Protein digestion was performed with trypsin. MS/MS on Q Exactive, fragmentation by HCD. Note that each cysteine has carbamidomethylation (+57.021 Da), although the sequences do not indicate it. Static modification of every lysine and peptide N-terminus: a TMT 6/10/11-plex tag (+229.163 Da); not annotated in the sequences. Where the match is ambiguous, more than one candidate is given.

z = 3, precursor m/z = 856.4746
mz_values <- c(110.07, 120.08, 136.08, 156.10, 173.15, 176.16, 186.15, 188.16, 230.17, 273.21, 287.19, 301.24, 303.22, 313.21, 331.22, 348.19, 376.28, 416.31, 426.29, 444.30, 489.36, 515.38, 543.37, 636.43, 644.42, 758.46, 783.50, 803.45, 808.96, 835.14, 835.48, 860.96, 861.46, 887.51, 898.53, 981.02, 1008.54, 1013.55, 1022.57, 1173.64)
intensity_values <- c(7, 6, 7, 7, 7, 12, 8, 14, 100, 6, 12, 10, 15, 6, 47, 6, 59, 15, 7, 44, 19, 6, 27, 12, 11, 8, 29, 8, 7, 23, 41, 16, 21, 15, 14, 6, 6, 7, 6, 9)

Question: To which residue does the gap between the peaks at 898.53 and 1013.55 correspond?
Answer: Gap of 115.02 observed, consistent with residue mass 115.03 for aspartate (D).

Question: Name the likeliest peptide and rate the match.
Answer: TIVTNEYM[Oxidation]KDDFFIK - almost certain

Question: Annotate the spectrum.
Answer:
120.08: immonium F
136.08: immonium Y
230.17: intact tag
303.22: a1
331.22: b1
376.28: y1
416.31: a2
426.29: b2-H2O
444.30: b2
489.36: y2
515.38: a3
543.37: b3
636.43: y3
644.42: b4
758.46: b5
783.50: y4
835.14: p-CH4SO+++
835.48: p-CH4SO+++ M+1
887.51: b6
898.53: y5
1013.55: y6